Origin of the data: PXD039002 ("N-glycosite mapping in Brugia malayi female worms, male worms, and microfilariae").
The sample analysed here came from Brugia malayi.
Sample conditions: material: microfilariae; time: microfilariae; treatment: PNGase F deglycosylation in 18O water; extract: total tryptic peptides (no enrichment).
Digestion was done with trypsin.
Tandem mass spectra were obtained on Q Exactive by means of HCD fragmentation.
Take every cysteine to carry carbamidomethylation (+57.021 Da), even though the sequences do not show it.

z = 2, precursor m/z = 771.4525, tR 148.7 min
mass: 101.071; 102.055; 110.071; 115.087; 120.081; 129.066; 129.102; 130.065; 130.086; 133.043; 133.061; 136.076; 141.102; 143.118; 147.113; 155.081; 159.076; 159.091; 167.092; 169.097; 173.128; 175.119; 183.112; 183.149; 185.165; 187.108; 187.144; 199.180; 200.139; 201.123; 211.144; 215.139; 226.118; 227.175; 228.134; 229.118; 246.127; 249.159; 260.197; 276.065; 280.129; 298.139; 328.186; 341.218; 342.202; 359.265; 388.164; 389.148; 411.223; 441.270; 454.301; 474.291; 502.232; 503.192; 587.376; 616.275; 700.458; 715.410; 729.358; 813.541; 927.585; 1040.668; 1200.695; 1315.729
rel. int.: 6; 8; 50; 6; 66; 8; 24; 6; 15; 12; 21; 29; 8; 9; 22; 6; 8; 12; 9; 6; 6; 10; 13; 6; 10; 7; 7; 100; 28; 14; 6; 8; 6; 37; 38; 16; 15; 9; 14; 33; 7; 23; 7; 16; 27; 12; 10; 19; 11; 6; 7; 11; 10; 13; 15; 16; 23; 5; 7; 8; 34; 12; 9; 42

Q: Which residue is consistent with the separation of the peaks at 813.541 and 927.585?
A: The peaks are 114.044 apart, matching asparagine (N) with residue mass 114.043.

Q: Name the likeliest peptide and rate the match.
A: IIDCINIIIDVLK
Probability: 99%

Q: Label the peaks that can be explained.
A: 199.18 a2, 1315.73 y11, 227.18 b2, 927.59 y8, 342.20 b3, 129.10 y1-H2O, 700.46 y6, 147.11 y1, 389.15 internal IDC, 341.22 internal INI, 587.38 y5, 130.09 y1-NH3, 260.20 y2, 503.19 internal DCIN, 133.04 Imm-C(cam), 359.27 y3, 1040.67 y9, 474.29 y4, 388.16 internal CIN, 502.23 b4, 1200.70 y10, 813.54 y7, 328.19 internal IDV, 454.30 internal INII, 729.36 b6, 441.27 internal IIDV

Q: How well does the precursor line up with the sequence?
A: Since the calculated m/z is 771.4522, the error works out to +0.4 ppm.

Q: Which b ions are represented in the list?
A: b2, b3, b4 and b6.

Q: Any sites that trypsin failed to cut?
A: Zero.